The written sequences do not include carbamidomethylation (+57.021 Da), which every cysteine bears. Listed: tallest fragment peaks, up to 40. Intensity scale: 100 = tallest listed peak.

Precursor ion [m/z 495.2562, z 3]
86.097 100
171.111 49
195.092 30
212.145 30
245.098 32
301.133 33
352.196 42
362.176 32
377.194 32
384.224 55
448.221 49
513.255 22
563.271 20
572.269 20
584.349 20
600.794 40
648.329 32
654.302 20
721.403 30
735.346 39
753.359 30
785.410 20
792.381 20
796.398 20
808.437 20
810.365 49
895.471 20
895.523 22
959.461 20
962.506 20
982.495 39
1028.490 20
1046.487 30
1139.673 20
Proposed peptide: IGIGPSSSHTVGPM[+15.9949]K, 0.99
Modified residues: oxidation on M14
Theoretical neutral mass: 1482.7501 Da
Intensity explained: 46%
Backbone bonds with an ion: 8 of 14
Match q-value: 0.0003
Observed mass: 1482.747 Da
Annotated peaks:
86.097 100 imm(L/I)
171.111 49 b_2
195.092 30 ?
212.145 30 ?
245.098 32 ?
301.133 33 ?
352.196 42 ?
362.176 32 ?
377.194 32 ?
384.224 55 y_4-64
448.221 49 y_4
513.255 22 ?
563.271 20 y_11-18^2+
572.269 20 y_11^2+
584.349 20 ?
600.794 40 y_12^2+
648.329 32 y_6
654.302 20 ?
721.403 30 ?
735.346 39 ?
753.359 30 ?
785.410 20 y_7
792.381 20 ?
796.398 20 ?
808.437 20 ?
810.365 49 ?
895.471 20 ?
895.523 22 ?
959.461 20 y_9
962.506 20 ?
982.495 39 y_10-64
1028.490 20 y_10-18
1046.487 30 y_10
1139.673 20 ?

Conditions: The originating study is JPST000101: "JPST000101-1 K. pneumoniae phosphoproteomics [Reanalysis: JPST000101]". Sample organism: Klebsiella pneumoniae. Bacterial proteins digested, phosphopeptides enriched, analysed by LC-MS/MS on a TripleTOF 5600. Experimental condition: extract: phosphopeptide enrichment. Peptides were generated by digestion with trypsin. The measurements were made on TripleTOF 5600.